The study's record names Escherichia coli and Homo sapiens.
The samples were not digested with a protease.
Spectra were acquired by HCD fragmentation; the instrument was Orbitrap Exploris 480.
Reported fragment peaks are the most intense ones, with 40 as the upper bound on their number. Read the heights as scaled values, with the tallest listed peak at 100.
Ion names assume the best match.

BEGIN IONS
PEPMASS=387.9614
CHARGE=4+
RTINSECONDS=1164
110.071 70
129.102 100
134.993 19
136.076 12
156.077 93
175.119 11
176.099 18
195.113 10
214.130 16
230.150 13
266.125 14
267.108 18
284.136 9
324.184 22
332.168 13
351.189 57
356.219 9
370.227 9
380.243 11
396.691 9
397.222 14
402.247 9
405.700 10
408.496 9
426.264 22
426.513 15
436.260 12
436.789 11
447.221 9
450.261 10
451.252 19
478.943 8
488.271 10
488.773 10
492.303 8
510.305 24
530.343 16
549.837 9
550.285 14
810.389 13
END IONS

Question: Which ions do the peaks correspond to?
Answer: 156.077 is y1 +H, 284.136 is y2 +Q, 397.222 is y3 +L, 510.305 is y4 +L, 370.227 is y6++ +TK, 550.285 is y10++, 214.130 is b2 +GR, 351.189 is b3 +H, 176.099 is b3++, 450.261 is b4 +V, 810.389 is b8, 405.700 is b8++, 266.125 is y2-H2O, 267.108 is y2-NH3, 332.168 is b7-H2O++, 396.691 is b8-H2O++, 447.221 is b9-H2O++, 230.150 is TK internal, 110.071 is Imm-H

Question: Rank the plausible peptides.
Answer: GRHVGSSETKLLQH
Est. probability: 99%